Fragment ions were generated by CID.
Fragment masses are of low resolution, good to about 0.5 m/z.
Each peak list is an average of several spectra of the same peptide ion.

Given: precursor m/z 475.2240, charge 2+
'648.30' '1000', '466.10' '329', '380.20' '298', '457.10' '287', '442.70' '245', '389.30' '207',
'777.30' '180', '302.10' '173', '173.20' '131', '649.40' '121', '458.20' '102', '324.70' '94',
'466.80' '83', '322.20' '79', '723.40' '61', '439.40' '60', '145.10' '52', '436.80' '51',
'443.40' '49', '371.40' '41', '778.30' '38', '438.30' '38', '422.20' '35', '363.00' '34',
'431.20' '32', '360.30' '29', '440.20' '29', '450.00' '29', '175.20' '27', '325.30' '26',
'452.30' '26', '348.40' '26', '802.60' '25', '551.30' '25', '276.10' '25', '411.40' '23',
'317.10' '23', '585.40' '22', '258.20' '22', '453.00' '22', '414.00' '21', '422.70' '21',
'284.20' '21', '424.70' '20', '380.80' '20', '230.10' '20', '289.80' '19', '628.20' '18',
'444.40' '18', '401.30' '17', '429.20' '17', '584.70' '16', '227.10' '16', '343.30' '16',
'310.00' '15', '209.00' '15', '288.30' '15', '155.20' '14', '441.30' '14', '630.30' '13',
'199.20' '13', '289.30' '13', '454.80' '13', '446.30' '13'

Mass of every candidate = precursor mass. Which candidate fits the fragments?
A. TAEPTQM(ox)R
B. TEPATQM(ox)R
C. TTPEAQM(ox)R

A, that is, TAEPTQM(ox)R.

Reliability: very high
Assigned peaks: 648.30 is y5+, 466.10 is parent-H2O++, 380.20 is y6-H2O++, 389.30 is y6++, 777.30 is y6+, 302.10 is b3+, 173.20 is b2+, 649.40 is y5+ isotope, 324.70 is y5++, 322.20 is y2+, 145.10 is a2+, 778.30 is y6+ isotope, 175.20 is y1+, 551.30 is y4+, 276.10 is y4++, 284.20 is b3-H2O+, 424.70 is y7++